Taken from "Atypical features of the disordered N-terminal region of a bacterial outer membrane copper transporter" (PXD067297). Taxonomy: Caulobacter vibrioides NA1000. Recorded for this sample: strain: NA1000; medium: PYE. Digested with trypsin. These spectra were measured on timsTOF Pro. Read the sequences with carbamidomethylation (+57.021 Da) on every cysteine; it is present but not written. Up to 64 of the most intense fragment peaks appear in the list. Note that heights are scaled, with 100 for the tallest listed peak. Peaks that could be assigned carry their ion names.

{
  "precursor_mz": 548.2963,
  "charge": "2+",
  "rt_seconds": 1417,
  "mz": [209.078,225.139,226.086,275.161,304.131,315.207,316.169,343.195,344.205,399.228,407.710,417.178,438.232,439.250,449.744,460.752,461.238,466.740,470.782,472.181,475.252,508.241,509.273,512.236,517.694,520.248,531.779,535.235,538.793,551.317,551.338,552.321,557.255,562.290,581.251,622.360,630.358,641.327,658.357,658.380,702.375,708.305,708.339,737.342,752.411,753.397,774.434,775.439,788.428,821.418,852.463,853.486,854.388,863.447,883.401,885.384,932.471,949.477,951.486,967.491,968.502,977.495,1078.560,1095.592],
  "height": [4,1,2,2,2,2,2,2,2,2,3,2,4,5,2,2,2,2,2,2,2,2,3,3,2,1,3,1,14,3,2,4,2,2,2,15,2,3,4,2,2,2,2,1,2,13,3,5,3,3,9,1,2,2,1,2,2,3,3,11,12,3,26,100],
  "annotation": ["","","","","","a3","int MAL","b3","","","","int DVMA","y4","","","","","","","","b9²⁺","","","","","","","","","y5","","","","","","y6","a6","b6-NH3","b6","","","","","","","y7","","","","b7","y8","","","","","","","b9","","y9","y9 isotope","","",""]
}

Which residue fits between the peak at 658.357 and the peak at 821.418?
A gap of 163.061 fits tyrosine (Y), residue mass 163.063.

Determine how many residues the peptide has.
It has 10 residues.

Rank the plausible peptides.
KDVMALYGAK (0.99)

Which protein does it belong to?
Carboxypeptidase S1 (CCNA_03531, A0A0H3CDB9), residues 495 to 504.